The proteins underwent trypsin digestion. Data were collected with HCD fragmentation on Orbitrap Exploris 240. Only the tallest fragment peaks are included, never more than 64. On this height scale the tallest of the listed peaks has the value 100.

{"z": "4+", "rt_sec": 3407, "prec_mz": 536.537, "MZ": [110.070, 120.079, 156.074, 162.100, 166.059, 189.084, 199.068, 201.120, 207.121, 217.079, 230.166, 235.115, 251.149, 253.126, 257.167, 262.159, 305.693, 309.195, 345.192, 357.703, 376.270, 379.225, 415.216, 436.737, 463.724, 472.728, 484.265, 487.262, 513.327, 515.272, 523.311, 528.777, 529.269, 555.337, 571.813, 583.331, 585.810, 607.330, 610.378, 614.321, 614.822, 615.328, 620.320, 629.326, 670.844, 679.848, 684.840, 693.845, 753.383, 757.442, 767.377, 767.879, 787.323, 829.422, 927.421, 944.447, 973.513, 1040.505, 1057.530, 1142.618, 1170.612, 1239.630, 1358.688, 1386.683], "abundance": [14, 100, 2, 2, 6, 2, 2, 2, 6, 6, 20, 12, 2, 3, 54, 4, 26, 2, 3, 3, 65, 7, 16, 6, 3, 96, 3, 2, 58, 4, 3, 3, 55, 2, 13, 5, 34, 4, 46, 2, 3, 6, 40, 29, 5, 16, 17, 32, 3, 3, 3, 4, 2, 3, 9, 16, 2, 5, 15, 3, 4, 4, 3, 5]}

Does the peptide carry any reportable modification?
Yes, list a TMT 6/10/11-plex tag on the N-terminus and a TMT 6/10/11-plex tag on K14.

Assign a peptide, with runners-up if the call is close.
[+229.1629]-DRVNDDLISEFPHK[+229.1629] - near certain

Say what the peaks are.
120.08 -> imm(F) | 472.73 -> b6++ | 376.27 -> y1 | 513.33 -> y2 | 529.27 -> b7++ | 257.17 -> y2++ | 610.38 -> y3 | 620.32 -> b9-H2O++ | 585.81 -> b8++ | 693.85 -> b10++ | 629.33 -> b9++ | 305.69 -> y3++ | 230.17 -> intact tag | 684.84 -> b10-H2O++ | 944.45 -> b6 | 415.22 -> b5++ | 1057.53 -> b7 | 110.07 -> imm(H) | 235.12 -> int. PH | 927.42 -> b6-NH3 | 379.23 -> y4++ | 207.12 -> int. PH-CO | 217.08 -> int. SE | 583.33 -> b3-NH3 | 1386.68 -> b10 | 1040.51 -> b7-NH3 | 1239.63 -> b9-H2O | 767.88 -> b11++ iso1 | 1170.61 -> b8 | 1358.69 -> a10 | 767.38 -> b11++ | 1142.62 -> a8 | 829.42 -> b5 | 484.27 -> b2-NH3 | 357.70 -> b4++ | 757.44 -> y4 | 463.72 -> b6-H2O++ | 345.19 -> b1 | 201.12 -> int. IS | 487.26 -> y6++ | 189.08 -> int. SE-CO | 973.51 -> y6 | 251.15 -> b2++ | 199.07 -> int. SE-H2O

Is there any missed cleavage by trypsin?
No cut occurred after R2, so the count is 1.

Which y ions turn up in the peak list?
y1, y2, y3, y4 and y6.

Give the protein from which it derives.
Disks large homolog 3 (Dlg3, P70175), residues 670 to 683.

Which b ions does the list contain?
b1, b2, b4, b5, b6, b7, b8, b9, b10 and b11.